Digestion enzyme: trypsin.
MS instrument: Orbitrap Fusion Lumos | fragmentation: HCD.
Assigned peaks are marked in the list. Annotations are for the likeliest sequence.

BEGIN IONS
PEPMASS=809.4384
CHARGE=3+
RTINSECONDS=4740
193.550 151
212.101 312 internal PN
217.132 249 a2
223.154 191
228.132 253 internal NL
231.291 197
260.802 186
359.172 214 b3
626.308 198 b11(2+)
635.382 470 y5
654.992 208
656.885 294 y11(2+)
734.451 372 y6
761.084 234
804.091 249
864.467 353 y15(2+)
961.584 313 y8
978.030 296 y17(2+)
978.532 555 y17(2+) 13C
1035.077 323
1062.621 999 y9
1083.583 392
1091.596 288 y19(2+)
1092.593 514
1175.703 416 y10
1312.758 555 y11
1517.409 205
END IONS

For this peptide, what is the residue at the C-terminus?
Arginine, written R.

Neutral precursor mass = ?
Evaluating 3 × (m/z − 1.00728) gives 2425.293 Da.

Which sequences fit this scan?
FPNLNLDNSVHITNLVFSILR
Probability: 0.99

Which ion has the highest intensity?
The peak at m/z 1062.621 is y9: the last 9 residues (TNLVFSILR), charge 1+.

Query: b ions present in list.
b3 and b11.